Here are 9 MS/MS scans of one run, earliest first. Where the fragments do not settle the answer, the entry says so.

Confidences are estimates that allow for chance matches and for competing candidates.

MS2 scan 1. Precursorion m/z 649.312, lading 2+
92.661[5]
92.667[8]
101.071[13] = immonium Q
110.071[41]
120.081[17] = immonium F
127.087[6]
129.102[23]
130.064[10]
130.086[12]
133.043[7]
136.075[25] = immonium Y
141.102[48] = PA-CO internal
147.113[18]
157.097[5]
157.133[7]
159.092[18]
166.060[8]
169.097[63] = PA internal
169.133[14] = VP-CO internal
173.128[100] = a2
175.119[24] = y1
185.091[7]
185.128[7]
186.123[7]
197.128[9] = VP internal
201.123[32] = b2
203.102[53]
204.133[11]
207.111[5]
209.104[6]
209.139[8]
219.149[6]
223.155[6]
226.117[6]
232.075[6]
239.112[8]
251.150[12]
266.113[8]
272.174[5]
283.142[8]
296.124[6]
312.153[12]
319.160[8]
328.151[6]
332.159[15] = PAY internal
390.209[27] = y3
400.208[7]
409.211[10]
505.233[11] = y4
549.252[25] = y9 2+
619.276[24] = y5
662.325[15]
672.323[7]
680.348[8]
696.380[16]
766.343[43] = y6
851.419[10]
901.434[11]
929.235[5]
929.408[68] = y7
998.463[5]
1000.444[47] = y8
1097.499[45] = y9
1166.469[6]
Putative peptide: TVPAYFNDSQR
P(correct): 99%
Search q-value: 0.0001; Termini: one end was not made by the enzyme

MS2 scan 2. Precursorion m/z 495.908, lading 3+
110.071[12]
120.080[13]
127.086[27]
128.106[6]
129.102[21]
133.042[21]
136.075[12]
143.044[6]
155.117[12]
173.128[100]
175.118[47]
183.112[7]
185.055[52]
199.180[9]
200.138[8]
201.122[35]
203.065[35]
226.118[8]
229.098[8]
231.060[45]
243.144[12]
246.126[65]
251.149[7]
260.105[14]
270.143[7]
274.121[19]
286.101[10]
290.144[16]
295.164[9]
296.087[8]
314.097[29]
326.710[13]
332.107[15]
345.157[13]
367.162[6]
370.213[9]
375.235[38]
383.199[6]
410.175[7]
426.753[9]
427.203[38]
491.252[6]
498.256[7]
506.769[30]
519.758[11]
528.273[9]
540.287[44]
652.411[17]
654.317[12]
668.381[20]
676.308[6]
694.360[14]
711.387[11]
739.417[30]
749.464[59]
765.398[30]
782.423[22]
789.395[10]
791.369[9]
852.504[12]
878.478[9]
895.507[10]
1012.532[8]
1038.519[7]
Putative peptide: no peptide assigned

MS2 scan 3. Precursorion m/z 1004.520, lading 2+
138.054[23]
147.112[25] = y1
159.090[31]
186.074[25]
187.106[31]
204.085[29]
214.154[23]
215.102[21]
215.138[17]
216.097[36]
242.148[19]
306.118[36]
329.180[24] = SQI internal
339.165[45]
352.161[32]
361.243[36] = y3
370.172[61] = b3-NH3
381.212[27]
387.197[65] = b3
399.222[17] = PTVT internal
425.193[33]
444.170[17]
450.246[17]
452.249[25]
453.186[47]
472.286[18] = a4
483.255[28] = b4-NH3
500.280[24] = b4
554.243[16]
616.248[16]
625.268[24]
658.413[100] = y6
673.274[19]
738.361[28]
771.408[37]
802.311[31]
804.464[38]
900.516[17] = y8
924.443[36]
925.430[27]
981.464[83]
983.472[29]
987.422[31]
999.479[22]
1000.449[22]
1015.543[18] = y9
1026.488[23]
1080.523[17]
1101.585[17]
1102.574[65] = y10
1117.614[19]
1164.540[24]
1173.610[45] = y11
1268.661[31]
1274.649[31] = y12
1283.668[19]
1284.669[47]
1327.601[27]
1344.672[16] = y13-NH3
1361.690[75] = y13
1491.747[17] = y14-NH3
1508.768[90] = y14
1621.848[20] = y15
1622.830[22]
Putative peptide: K(+43.01)SQIFSTASDNQPTVTIK
P(correct): 90%

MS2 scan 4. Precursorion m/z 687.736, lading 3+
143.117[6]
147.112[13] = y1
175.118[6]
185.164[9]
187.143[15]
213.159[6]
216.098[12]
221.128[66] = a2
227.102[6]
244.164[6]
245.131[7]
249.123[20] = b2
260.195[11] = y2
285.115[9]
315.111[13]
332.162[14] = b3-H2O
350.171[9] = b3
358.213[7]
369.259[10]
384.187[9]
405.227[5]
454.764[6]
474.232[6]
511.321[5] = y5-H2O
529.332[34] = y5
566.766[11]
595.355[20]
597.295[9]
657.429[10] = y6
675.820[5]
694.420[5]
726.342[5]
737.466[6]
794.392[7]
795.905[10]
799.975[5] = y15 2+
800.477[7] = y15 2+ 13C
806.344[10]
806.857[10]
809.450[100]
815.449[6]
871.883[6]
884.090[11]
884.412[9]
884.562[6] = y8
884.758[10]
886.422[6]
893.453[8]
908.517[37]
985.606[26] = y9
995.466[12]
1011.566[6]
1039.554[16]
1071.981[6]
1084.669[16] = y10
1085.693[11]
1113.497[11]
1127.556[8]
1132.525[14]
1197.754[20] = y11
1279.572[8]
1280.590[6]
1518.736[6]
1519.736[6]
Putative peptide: TFTISQSVLVTNLKPATIK
P(correct): 99%
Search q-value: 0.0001; Termini: one end was not made by the enzyme

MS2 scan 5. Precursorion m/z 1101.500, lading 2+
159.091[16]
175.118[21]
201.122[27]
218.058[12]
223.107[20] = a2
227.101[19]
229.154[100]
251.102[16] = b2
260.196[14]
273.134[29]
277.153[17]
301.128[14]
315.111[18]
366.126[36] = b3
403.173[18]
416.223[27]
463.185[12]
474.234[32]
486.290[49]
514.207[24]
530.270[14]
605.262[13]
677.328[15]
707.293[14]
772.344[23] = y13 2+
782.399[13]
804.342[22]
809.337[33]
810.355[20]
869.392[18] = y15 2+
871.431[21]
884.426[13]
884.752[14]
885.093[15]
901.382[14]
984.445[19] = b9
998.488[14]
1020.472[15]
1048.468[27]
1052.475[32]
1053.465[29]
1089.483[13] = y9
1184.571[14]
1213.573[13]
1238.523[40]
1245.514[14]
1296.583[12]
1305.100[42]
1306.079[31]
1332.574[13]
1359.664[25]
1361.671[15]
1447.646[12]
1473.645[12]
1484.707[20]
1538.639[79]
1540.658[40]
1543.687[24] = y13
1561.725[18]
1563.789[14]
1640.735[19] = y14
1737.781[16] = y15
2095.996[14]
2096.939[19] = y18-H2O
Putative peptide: SYDVPPPPMEPDHPFYSNI
P(correct): 80%

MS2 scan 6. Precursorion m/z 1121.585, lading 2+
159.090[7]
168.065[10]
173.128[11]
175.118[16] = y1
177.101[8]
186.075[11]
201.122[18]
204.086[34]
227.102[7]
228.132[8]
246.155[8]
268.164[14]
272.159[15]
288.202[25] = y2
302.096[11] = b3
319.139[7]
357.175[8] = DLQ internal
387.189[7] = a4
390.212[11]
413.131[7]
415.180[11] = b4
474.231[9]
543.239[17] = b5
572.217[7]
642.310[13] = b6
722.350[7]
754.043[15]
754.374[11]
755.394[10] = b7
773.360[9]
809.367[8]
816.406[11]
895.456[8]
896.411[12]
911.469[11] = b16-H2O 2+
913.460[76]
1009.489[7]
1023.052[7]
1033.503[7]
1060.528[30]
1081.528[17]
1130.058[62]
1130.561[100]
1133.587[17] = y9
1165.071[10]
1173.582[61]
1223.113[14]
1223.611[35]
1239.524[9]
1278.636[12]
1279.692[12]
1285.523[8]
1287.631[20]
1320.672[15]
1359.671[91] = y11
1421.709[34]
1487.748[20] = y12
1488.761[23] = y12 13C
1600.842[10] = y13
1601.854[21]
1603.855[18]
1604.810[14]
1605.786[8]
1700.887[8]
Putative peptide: N(+0.98)ADLQVLKPEPELVYEDLR
P(correct): 98%
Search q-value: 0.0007

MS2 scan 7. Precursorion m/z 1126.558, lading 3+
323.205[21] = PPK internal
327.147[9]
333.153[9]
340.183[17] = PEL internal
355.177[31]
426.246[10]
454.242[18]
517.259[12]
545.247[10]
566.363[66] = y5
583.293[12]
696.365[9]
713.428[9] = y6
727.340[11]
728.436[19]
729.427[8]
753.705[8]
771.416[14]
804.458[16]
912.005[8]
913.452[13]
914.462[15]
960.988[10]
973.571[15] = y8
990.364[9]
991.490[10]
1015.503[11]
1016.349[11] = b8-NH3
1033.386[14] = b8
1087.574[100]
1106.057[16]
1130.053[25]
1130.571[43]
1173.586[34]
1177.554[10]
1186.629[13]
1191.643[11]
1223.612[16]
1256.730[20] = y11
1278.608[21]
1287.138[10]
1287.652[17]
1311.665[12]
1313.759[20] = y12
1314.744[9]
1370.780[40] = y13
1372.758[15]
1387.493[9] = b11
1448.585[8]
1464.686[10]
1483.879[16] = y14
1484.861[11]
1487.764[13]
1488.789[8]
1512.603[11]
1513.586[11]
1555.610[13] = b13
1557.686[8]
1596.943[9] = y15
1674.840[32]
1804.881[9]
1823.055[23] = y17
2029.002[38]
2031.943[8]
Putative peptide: SC(+57.02)DK(+43.01)THTC(+57.02)PPC(+57.02)PAPELLGGPSVFLFPPKPK
P(correct): 35%

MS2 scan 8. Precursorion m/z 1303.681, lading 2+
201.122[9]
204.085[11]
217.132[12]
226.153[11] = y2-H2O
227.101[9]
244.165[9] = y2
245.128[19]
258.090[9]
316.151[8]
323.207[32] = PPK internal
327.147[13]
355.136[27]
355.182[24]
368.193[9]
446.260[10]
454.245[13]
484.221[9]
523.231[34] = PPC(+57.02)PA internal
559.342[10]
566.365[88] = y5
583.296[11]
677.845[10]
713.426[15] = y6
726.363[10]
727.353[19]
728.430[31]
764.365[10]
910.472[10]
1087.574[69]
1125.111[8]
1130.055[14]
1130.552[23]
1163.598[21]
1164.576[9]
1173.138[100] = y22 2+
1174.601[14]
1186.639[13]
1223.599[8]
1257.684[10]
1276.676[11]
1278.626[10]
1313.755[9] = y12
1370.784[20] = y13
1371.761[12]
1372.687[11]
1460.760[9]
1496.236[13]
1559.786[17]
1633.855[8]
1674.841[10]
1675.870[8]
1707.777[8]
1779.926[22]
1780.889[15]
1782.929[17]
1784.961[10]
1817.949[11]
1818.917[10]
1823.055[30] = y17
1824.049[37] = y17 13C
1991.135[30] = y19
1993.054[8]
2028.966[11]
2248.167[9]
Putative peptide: TC(+57.02)PPC(+57.02)PAPELLGGPSVFLFPPKPK
P(correct): 90%
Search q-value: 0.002; Termini: one end was not made by the enzyme

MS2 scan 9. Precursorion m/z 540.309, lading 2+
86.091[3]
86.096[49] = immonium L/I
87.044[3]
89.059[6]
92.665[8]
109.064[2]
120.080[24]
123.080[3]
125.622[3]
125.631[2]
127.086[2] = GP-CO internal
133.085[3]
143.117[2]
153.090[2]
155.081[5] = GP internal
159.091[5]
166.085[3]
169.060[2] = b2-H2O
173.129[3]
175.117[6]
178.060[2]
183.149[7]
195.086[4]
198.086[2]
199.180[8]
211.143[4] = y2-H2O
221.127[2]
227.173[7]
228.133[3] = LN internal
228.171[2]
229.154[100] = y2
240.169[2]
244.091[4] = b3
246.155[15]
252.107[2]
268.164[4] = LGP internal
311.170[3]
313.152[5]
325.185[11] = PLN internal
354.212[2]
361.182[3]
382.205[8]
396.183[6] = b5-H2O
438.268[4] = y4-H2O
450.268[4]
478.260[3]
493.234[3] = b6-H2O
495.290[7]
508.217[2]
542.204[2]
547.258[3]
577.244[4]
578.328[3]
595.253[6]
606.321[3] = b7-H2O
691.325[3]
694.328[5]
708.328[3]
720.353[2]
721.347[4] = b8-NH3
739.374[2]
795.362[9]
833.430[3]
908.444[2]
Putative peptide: EGGLGPLNIPL
P(correct): 25%

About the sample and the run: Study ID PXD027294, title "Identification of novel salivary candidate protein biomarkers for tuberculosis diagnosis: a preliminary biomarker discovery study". Organism of origin: Homo sapiens. The sample: material: saliva. The proteins underwent trypsin digestion. Acquired on Q Exactive with HCD.